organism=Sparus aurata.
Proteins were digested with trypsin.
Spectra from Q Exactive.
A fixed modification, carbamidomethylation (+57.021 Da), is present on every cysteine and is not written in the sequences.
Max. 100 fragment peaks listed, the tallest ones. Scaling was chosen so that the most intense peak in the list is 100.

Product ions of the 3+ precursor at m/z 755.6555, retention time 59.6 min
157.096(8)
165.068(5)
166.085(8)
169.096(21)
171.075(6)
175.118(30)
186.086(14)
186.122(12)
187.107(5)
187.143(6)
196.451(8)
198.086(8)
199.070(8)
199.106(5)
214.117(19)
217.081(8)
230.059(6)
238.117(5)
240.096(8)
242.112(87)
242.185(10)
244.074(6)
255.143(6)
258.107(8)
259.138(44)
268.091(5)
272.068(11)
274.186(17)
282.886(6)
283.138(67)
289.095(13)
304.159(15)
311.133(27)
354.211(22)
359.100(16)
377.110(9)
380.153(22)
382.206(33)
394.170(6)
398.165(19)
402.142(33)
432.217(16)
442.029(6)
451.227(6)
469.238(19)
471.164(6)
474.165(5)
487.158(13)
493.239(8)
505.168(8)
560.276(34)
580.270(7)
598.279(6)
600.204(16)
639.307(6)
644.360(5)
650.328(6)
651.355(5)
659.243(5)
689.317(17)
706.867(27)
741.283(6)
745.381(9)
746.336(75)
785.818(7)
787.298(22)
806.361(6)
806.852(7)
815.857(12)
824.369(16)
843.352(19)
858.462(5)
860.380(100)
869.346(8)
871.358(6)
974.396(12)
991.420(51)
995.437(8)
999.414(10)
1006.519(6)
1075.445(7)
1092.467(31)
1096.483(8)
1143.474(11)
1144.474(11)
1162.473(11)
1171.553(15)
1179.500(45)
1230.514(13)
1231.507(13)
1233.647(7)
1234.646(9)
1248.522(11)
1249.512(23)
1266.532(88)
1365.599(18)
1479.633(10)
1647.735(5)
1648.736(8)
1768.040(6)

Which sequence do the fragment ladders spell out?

Precursor (3+) at m/z 755.6555: neutral mass 2263.945 Da.

With water plus a proton (19.018) as the starting point, the y ladder from the C-terminus reads:
y1 175.118: +156.100 = R
y2 304.159: +129.041 = E
y3 432.217: +128.058 = Q
y4 560.276: +128.059 = Q
y5 689.317: +129.041 = E
y6 746.336: +57.019 = G
y7 860.380: +114.044 = N
y8 991.420: +131.040 = M
y9 1092.467: +101.047 = T
y10 1179.500: +87.033 = S
y11 1266.532: +87.032 = S
y12 1365.599: +99.067 = V
y13 1479.633: +114.034 = N
y15 1647.735: +168.102 = possibly A + P (order not shown)
The gap from the last y ion to the whole peptide (MH+) is 617.22, which corresponds to residues left unassigned

b series, N-terminal residue first, counted from a proton (1.007):
b 242.112: +241.105 = residues left unassigned
b 402.142: +160.030 = C(+57.02)
b 999.414: +597.272 = residues left unassigned

From b 402.142, y 1647.735 and the neutral mass: 216.08 = possibly D + T, or E + S (order not shown)

Putting the steps together: [241.105]C[216.08][168.102]NVSSTMNGEQQER. This is not a full sequence.

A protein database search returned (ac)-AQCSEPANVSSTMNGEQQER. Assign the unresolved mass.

The gap of 241.105 is (ac)-AQ, calculated 241.106.
The gap of 216.08 is SE, calculated 216.075.
The gap of 168.102 is PA, calculated 168.090.
The whole peptide comes to 2263.943 Da, against 2263.945 measured.

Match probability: 0.99
Interpreted peaks: 175.118 = y1 | 304.159 = y2 | 432.217 = y3 | 560.276 = y4 | 689.317 = y5 | 746.336 = y6 | 860.380 = y7 | 991.420 = y8 | 1092.467 = y9 | 1179.500 = y10 | 1266.532 = y11 | 1365.599 = y12 | 1479.633 = y13 | 1647.735 = y15 | 824.369 = y15++ | 242.112 = b2 | 402.142 = b3 | 999.414 = b9 | 843.352 = y7-NH3 | 974.396 = y8-NH3 | 1075.445 = y9-NH3 | 1162.473 = y10-NH3 | 1248.522 = y11-H2O | 1249.512 = y11-NH3 | 815.857 = y15-NH3++ | 471.164 = b4-H2O | 600.204 = b5-H2O | 214.117 = a2 | 169.096 = internal-PA | 186.086 = internal-AN | 187.107 = internal-VS | 199.070 = internal-SE-H2O | 217.081 = internal-SE | 240.096 = internal-EQ-H2O | 258.107 = internal-EQ | 283.138 = internal-PAN | 289.095 = internal-QC | 359.100 = internal-CSE-H2O | 377.110 = internal-CSE | 382.206 = internal-PANV | 469.238 = internal-PANVS | 474.165 = internal-CSEP | 505.168 = internal-QCSE | 1648.736 = y15 M+1